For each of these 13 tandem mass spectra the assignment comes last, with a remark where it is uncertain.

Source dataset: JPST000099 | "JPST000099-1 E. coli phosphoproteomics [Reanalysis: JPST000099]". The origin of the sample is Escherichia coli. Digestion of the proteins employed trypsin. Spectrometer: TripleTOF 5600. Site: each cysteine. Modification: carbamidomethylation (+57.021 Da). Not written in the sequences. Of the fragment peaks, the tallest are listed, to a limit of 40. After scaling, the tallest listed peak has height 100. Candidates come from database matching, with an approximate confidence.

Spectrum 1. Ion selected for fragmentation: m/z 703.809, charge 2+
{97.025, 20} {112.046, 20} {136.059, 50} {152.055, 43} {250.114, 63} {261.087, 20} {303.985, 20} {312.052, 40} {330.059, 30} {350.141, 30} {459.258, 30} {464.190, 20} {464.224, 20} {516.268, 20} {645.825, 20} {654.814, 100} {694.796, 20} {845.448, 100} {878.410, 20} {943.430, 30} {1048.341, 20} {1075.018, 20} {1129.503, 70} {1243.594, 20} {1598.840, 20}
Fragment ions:
ion	m/z
y8	943.430
y9 +W	1129.503
b3 +NYW	464.190
y4-H3PO4	459.258
y8-H3PO4	845.448
y9-H3PO4^2+	516.268
b2-NH3	261.087
a2	250.114
parent-H3PO4^2+	654.814
parent-H2O^2+	694.796
Proposed sequence: NYWSALDS(ph)DKK (fairly confident, 90%)
Bonds covered: 2 of 10 | Protein match: dTDP-glucose 4,6-dehydratase 1 (rfbB, P37759) | Location: 113-123 | Protein's organism: Escherichia coli

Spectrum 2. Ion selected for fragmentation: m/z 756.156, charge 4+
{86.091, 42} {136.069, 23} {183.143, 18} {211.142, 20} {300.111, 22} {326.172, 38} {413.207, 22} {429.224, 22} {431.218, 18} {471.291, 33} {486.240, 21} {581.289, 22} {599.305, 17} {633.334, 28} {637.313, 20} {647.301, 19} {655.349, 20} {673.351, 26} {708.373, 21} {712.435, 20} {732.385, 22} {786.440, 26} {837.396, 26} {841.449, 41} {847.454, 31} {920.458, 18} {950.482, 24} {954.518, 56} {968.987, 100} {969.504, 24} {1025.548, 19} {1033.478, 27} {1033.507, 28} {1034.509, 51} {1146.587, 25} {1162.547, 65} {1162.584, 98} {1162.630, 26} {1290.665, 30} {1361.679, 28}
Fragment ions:
ion	m/z
y5	637.313
y7 +EA	837.396
y8 +I	950.482
y10 +PD	1162.547
y11 +K	1290.665
y12 +A	1361.679
y16^2+	920.458
y17^2+ +P	968.987
b4	431.218
b6 +LE	673.351
b7 +I	786.440
b4-H2O	413.207
b6-H2O	655.349
b9-H2O	954.518
Proposed sequence: TDTLLEISVLPLDSYAKPDIEANYQGR (fairly confident, 90%)
Bonds covered: 11 of 26 | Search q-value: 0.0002 | Protein match: Outer membrane protein Slp (slp, P37194) | Location: 67-93 | Protein's organism: Escherichia coli

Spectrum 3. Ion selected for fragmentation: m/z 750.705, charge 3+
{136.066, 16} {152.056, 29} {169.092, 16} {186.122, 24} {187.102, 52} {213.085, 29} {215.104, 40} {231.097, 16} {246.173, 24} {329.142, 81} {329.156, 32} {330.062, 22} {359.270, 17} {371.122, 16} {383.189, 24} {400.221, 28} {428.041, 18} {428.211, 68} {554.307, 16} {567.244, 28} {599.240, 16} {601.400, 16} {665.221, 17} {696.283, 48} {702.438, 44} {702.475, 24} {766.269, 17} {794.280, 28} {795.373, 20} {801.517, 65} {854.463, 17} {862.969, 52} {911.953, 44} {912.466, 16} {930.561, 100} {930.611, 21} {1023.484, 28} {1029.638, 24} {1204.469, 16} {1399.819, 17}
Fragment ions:
ion	m/z
y3 +LVK	359.270
y5 +EI	601.400
y6 +T	702.438
y7 +V	801.517
y8 +E	930.561
y9 +V	1029.638
y16^2+	911.953
b2 +DV	215.104
b3 +N	329.142
b4 +V	428.211
y16-H3PO4^2+	862.969
b11-NH3	1204.469
a4	400.221
int(PDIGS(ph)D)	665.221
Proposed sequence: DVNVPDIGS(ph)DEVEVTEILVK (fairly confident, 90%)
Bonds covered: 9 of 19 | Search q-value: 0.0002 | Protein match: Dihydrolipoyllysine-residue acetyltransferase component of pyruvate dehydrogenase complex (aceF, P06959) | Location: 107-126 | Protein's organism: Escherichia coli

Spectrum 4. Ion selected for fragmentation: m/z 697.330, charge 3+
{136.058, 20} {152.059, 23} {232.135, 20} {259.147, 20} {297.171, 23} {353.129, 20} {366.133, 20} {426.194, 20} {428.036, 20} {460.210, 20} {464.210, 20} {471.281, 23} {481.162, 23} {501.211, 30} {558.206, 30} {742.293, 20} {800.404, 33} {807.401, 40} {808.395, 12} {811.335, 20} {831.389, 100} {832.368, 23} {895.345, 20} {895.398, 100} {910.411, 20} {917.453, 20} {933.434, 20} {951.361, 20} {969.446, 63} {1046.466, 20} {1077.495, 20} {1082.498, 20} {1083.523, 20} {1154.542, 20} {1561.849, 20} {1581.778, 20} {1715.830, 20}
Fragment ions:
ion	m/z
y14^2+	831.389
b5	558.206
b7 +SP	742.293
b10 +LNI	1082.498
Proposed sequence: EQGNESPLNIIACENM(ox)VR (fairly confident, 90%)
Bonds covered: 4 of 17 | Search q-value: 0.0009 | Protein match: Mannitol-1-phosphate 5-dehydrogenase (mtlD, Q8XDG9) | Location: 108-125 | Protein's organism: Escherichia coli

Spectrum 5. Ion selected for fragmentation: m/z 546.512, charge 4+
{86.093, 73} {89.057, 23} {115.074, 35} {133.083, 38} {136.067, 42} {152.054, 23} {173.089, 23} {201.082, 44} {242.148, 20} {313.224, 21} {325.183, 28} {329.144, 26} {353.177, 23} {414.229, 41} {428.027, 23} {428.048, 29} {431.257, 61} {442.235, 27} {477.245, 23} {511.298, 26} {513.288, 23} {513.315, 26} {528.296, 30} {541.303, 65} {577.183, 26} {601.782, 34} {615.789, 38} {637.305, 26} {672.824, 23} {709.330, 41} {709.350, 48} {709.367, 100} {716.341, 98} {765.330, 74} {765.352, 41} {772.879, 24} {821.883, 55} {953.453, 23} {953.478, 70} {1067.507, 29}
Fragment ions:
ion	m/z
y4	431.257
y6 +YD	709.350
y8 +PF	953.478
y8^2+	477.245
y9 +N	1067.507
y13^2+	765.330
y14^2+ +I	821.883
b4	329.144
b5 +I	442.235
b6 +V	541.303
b12^2+	615.789
y4-NH3	414.229
y11-H3PO4^2+	637.305
y12-H3PO4^2+	672.824
y13-H3PO4^2+	716.341
y14-H3PO4^2+	772.879
a2	173.089
Proposed sequence: AEAGIVISAS(ph)HNPFYDNGIK (confident, 98%)
Bonds covered: 8 of 19 | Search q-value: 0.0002 | Protein match: Phosphoglucosamine mutase (glmM, Q8X9L2) | Location: 93-112 | Protein's organism: Escherichia coli

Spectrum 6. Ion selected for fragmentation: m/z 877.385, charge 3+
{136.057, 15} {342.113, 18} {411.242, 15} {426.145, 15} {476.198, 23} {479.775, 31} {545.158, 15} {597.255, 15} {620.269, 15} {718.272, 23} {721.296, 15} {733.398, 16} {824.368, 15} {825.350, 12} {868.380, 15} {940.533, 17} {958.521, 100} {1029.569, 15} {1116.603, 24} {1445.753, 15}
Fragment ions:
ion	m/z
y6	733.398
y8 +PQ	958.521
y9 +A	1029.569
y10 +S	1116.603
y15-NH3^2+	824.368
b7-H3PO4	721.296
b8-H3PO4	868.380
Proposed sequence: S(ph)FGAM(ox)QTFNSSEMSAPQMQSVLR (doubtful, 25%) or S(ph)FGAMQTFNSSEM(ox)SAPQMQSVLR (doubtful, 20%) or SFGAM(ox)QTFNSSEMS(ph)APQMQSVLR (doubtful, 10%) or SFGAM(ox)QTFNSS(ph)EMSAPQMQSVLR (doubtful, 10%)

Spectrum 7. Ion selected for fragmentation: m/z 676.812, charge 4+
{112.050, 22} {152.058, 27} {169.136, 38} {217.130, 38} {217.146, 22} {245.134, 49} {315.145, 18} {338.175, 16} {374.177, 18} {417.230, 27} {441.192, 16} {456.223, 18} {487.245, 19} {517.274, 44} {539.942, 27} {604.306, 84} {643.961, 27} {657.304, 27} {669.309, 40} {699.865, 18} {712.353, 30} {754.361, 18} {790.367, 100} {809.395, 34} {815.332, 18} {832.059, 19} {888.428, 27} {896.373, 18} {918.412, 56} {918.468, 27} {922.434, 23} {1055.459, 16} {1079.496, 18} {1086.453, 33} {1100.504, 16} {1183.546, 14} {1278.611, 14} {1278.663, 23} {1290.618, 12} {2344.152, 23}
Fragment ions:
ion	m/z
y5	517.274
y6 +S	604.306
y7^2+ +A	338.175
y8 +D	790.367
y10 +GA	918.412
b2 +LM	245.134
b3 +E	374.177
b11	1278.611
b14-H3PO4^2+	809.395
int(AQQQ)	456.223
Proposed sequence: LMEIAQQQHAQQQT(ph)AGADASANNAK (fairly confident, 90%)
Bonds covered: 8 of 24 | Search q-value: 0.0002 | Protein match: Chaperone protein DnaK (dnaK, P0A6Z0) | Location: 598-622 | Protein's organism: Escherichia coli

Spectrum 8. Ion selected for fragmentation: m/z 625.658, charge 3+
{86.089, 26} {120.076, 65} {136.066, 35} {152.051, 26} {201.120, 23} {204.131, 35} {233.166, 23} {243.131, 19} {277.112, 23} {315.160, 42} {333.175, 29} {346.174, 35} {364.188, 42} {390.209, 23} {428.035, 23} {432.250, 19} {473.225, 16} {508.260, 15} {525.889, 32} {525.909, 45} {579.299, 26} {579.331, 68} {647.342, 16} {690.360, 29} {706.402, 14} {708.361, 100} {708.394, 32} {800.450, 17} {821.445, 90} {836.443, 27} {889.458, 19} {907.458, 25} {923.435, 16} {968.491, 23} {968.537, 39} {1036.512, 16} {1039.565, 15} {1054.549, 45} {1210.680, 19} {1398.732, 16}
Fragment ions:
ion	m/z
y2 +GK	204.131
y3 +E	333.175
y4 +V	432.250
y6 +EF	708.361
y7 +L	821.445
y8 +F	968.491
y9 +A	1039.565
b2 +IS	201.120
b3 +Y	364.188
b10	907.458
y6-H2O	690.360
b3-H2O	346.174
b6-H2O	647.342
b10-H2O	889.458
b11-H2O	1036.512
Proposed sequence: ISYISTGGGAFLEFVEGK (confident, 99%)
Bonds covered: 9 of 17 | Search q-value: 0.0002 | Protein match: Phosphoglycerate kinase (pgk, Q8XD03) | Location: 356-373 | Protein's organism: Escherichia coli

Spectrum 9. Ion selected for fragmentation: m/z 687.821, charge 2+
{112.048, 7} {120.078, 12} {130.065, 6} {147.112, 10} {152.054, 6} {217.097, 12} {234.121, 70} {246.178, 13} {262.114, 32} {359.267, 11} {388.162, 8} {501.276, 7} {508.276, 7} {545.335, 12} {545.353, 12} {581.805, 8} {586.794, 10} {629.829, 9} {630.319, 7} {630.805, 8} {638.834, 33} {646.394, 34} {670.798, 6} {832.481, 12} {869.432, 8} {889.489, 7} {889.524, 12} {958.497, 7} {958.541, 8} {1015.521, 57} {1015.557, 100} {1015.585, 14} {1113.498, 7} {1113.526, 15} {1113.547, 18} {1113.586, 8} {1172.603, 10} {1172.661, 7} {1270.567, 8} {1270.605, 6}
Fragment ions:
ion	m/z
y1 +K	147.112
y2 +V	246.178
y3 +L	359.267
y4 +W	545.353
y5 +T	646.394
y6 +W	832.481
y7 +G	889.489
y9 +GS(ph)	1113.526
y10^2+ +F	630.805
b2 +NF	262.114
y8-H3PO4	958.497
y9-H3PO4	1015.521
y9-H3PO4^2+	508.276
y10-H3PO4^2+	581.805
b4-H3PO4	388.162
a2	234.121
parent-H3PO4^2+	638.834
Proposed sequence: NFGS(ph)GWTWLVK (confident, 99%)
Bonds covered: 9 of 10 | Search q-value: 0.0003 | Protein match: Superoxide dismutase [Fe] (sodB, P0AGD5) | Location: 118-128 | Protein's organism: Escherichia coli

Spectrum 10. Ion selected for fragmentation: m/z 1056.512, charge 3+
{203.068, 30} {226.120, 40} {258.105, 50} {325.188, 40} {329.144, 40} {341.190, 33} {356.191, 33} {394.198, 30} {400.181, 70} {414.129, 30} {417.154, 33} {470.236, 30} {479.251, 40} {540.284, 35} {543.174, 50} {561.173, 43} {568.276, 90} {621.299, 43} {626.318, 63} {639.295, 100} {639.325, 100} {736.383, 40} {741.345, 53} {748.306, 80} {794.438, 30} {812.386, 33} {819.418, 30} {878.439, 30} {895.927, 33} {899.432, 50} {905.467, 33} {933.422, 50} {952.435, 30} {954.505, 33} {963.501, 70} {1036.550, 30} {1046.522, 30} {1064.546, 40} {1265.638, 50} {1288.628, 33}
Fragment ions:
ion	m/z
y8	748.306
b4	329.144
b5 +A	400.181
b7 +PA	568.276
b11	963.501
b12 +T	1064.546
y6-NH3	561.173
b8-H2O	621.299
b12-H2O	1046.522
int(PQV)	325.188
int(LNAG)	356.191
int(PQVTAE)	626.318
Proposed sequence: AAGEAPAAPQVTAEDASASLAELLNAGLGGSDNE (tentative, 60%)

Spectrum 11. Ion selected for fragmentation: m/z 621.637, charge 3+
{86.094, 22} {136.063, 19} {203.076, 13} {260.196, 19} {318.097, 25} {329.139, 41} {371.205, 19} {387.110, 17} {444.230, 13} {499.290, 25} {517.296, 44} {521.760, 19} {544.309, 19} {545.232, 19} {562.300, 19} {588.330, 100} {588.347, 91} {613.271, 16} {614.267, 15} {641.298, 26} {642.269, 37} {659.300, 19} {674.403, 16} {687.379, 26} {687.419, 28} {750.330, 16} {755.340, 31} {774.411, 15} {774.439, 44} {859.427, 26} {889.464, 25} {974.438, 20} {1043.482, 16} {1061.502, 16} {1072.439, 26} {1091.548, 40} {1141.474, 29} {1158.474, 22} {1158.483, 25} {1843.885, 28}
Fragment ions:
ion	m/z
y2 +LK	260.196
y4 +EQ	517.296
y5 +A	588.330
y7 +SV	774.439
y8 +D	889.464
b5	659.300
b8 +LSD	974.438
b9^2+ +D	545.232
y4-H2O	499.290
b5-NH3	642.269
b6-H3PO4	674.403
b6-NH3	755.340
b9-NH3	1072.439
b10-H2O	1158.483
immonium L/I	86.094
Proposed sequence: QLT(ph)HVLSDDSVAEQLK (leaning, 80%) or QLTHVLS(ph)DDSVAEQLK (doubtful, 10%)
Protein match: Multiphosphoryl transfer protein (fruB, P69812) | Location: 112-127 | Protein's organism: Escherichia coli

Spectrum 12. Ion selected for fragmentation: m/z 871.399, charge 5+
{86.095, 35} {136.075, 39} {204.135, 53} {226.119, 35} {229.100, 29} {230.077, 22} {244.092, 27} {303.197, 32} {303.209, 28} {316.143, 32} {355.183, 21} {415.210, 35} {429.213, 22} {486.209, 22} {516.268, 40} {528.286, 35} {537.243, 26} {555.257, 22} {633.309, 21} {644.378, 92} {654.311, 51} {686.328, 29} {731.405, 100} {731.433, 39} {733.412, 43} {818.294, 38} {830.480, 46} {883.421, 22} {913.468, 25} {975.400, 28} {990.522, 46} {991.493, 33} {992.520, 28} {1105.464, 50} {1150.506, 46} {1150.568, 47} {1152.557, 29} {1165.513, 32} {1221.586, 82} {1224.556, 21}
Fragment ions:
ion	m/z
y2 +GK	204.135
y3 +V	303.197
y6 +PMI	644.378
y7 +S	731.405
y8 +V	830.480
y9 +C	990.522
y11 +AC	1221.586
b5	516.268
b9-H2O	913.468
immonium L/I	86.095
immonium Y	136.075
Proposed sequence: VSIDTSSLQYENDDLMRPDFNNDDYAIACCVSPMIVGK (tentative, 60%)

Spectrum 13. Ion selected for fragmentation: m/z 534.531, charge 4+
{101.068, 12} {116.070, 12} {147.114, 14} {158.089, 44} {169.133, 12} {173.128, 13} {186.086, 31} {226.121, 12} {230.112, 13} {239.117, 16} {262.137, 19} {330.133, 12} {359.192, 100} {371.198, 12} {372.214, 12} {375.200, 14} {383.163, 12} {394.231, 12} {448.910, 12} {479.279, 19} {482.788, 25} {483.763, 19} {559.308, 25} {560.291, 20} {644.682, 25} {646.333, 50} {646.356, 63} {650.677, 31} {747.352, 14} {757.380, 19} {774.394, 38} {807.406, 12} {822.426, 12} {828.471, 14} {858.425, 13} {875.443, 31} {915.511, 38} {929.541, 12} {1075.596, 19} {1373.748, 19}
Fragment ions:
ion	m/z
y1 +K	147.114
y2 +D	262.137
y3 +P	359.192
y5 +TV	559.308
y6 +S	646.333
y7 +Q	774.394
y8 +T	875.443
y18^3+	650.677
b2 +NA	186.086
y7-NH3	757.380
y8-NH3	858.425
b6-H2O	560.291
int(TQ)	230.112
Proposed sequence: NAPPPTKPVETQTQSTVPDK (fairly confident, 90%)
Bonds covered: 8 of 19 | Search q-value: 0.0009 | Protein match: LPS-assembly lipoprotein LptM (lptM, P0ADN8) | Location: 34-53 | Protein's organism: Escherichia coli